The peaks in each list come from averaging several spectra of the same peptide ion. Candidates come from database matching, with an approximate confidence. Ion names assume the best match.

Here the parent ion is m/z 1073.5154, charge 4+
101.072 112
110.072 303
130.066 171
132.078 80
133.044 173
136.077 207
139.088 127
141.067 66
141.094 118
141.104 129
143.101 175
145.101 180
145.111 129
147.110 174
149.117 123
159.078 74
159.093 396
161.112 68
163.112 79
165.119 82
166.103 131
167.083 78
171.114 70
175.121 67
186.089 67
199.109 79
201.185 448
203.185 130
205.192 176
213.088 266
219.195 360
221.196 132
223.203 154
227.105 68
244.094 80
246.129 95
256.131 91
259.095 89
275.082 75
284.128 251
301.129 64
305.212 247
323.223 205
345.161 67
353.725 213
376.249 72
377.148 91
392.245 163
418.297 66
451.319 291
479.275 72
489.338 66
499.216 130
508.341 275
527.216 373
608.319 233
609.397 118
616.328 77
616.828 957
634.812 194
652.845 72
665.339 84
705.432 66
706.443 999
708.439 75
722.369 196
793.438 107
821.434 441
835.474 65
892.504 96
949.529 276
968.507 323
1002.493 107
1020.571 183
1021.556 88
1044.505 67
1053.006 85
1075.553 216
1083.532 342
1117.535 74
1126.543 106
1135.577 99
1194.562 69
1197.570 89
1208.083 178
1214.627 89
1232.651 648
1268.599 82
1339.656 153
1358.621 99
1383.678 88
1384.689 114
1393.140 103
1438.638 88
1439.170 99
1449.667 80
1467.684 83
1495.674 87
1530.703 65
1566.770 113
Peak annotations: y1+ +K(itraq8) = 451.319, y2+ +G = 508.341, y3+ +T = 609.397, y4+ +P = 706.443, y4++ = 353.725, y5+ +E = 835.474, y6+ +G = 892.504, y7+ +G = 949.529, y8+ +A = 1020.571, y9+ +N(deam) = 1135.577, y10+ +P = 1232.651, y10++ = 616.828, b1+ +(itraq8)-S = 392.245, b2+ +S = 479.275, b3+ +E = 608.319, b4+ +G = 665.339, b5+ +G = 722.369, b6+ +V = 821.434, b7+ +F = 968.507, b8+ +N(deam) = 1083.532, b9+ +N = 1197.570, b10+ +A = 1268.599, b11+ +A = 1339.656, b12+ +Q = 1467.684, b13+ +V = 1566.770, b16++ +WNH = 1002.493, b17++ +T = 1053.006, b18++ +F = 1126.543, b19++ +Y = 1208.083, y10-H2O+ = 1214.627, b12-H2O+ = 1449.667, b17-NH3++ = 1044.505, a6+ = 793.438, int. TG-H2O = 141.067, int. TG = 159.078, int. PT-CO = 171.114, int. NA = 186.089, int. PT = 199.109, int. PN(deam) = 213.088, int. EP = 227.105, int. EGG = 244.094, int. PTG = 256.131, int. NC(cam) = 275.082, int. APN(deam) = 284.128, int. WN = 301.129, int. C(cam)LA = 345.161, int. FN(deam)N = 377.148, int. PN(deam)AGGE = 527.216, imm Q = 101.072, imm H = 110.072, imm C(cam) = 133.044, imm Y = 136.077, imm W = 159.093, whole tag = 305.212
Best hit: (itraq8)-SSEGGVFN(deam)NAAQVWNHTFYWNC(cam)LAPN(deam)AGGEPTGK(itraq8)
How sure: likely, 80%
Close rivals: (itraq8)-SSEGGVFN(deam)NAAQVWNHTFYWN(deam)C(cam)LAPNAGGEPTGK(itraq8) (unlikely, 15%); (itraq8)-SSEGGVFNN(deam)AAQVWNHTFYWNC(cam)LAPN(deam)AGGEPTGK(itraq8) (unlikely, 5%)
Same sequence; the site is what is uncertain.
Organism: Escherichia coli

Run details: This sample is of Escherichia coli origin. These are HCD spectra.